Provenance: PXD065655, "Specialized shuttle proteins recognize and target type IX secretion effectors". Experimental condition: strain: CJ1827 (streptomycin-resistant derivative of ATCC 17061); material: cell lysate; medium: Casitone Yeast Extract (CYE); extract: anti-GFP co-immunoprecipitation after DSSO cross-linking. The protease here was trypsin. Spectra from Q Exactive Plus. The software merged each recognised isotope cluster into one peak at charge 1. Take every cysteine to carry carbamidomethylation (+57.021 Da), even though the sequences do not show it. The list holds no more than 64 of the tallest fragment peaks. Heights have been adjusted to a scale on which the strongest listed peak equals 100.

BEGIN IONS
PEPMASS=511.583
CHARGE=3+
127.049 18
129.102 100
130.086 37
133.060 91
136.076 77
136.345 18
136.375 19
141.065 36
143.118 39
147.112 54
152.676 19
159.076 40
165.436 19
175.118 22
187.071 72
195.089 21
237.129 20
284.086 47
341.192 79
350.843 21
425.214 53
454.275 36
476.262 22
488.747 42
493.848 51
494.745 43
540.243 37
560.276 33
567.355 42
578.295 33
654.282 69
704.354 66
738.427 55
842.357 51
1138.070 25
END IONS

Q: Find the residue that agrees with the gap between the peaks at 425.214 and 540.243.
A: Subtraction gives 115.029, which matches the residue mass of aspartate (D) (115.027).

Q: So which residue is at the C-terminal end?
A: Arginine [R].

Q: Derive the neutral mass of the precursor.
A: 1531.727 Da, calculated as (m/z − 1.00728) × 3.

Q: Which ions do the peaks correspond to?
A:
- Y immonium, 136.076
- y5, 654.282
- y3, 425.214
- y7, 842.357
- b9-NH3++, 488.747
- y4, 540.243
- b5, 578.295
- b5-H2O, 560.276
- y1, 175.118
- b4-H2O++, 237.129

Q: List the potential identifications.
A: {"KFNTSISTNDSYR": "99%"}

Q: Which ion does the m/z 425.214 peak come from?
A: For m/z 425.214, the assignment is y3: the last 3 residues (SYR), charge 1+.